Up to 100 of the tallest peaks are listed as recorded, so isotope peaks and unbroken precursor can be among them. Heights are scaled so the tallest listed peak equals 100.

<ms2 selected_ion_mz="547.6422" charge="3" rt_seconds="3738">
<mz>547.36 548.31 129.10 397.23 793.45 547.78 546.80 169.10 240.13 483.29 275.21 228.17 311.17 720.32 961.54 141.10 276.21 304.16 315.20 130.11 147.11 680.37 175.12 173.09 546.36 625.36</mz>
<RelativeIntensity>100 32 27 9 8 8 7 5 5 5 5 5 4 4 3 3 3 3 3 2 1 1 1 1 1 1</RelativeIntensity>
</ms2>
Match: VAGAAPAAAPAPAAAPAPAK (very likely, 90%)
Matched intensity: 28% | Backbone bonds with an ion: 6 of 19 | Protein match: Acetyltransferase component of pyruvate dehydrogenase complex (aceF, Q88QZ6) | Measured neutral mass: 1639.905 Da
What each peak is: y1-H2O at 129.10, y1-H2O isotope at 130.11, y1 at 147.11, int AAP at 240.13, int AAPA at 311.17, y3 at 315.20, y9^2+ at 397.23, y5 at 483.29, y7 at 625.36, b9 at 680.37, y9 at 793.45, y11 at 961.54

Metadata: Sample organism: Pseudomonas putida KT2440. Experimental condition: strain: PaW85 (KT2440 isogenic); material: whole cells; genotype: rluA deletion; medium: M9 glucose + casamino acids; time: mid-log phase. Enzyme used for proteolysis: trypsin. The spectra were recorded on LTQ Orbitrap XL.